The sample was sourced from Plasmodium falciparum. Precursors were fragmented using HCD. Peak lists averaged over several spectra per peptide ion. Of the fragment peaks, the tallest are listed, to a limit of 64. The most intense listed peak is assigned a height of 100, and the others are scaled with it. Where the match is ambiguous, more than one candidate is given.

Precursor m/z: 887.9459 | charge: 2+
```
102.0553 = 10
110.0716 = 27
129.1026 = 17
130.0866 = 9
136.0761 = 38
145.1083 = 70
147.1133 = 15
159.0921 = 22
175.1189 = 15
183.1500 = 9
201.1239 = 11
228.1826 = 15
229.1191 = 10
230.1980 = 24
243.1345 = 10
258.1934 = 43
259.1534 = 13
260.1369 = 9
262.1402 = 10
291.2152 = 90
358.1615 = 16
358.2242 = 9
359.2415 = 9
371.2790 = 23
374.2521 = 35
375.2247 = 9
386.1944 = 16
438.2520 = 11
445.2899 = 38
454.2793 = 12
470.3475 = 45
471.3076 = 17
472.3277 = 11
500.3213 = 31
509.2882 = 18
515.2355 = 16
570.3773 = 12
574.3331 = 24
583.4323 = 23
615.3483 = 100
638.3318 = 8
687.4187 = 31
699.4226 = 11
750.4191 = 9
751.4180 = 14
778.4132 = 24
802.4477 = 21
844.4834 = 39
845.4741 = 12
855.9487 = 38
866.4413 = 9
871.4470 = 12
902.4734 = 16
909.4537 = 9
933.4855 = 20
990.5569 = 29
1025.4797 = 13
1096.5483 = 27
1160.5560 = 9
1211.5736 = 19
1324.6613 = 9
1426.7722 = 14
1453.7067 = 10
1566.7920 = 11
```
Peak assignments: 291.2152 y1; 438.2520 y2; 509.2882 y3; 638.3318 y4; 751.4180 y5; 866.4413 y6; 1160.5560 y8; 258.1934 b1; 500.3213 b3; 615.3483 b4; 778.4132 b5; 909.4537 b6; 374.2521 y2-CH4SO; 445.2899 y3-CH4SO; 574.3331 y4-CH4SO; 687.4187 y5-CH4SO; 802.4477 y6-CH4SO; 933.4855 y7-CH4SO; 1096.5483 y8-CH4SO; 1211.5736 y9-CH4SO; 1324.6613 y10-CH4SO; 1453.7067 y11-CH4SO; 230.1980 a1; 359.2415 a2; 472.3277 a3; 750.4191 a5; 855.9487 precursor-CH4SO^2+; 358.1615 internal-ELD; 102.0553 immonium E; 136.0761 immonium Y; 145.1083 whole tag
Likeliest peptide: [+144.1021]-LELDYMDIEAM[+15.9949]K[+144.1021] - 98%
Mods: an iTRAQ 4-plex tag on the N-terminus, oxidation on M11 and an iTRAQ 4-plex tag on K12; Cleavages seen: 10 of 11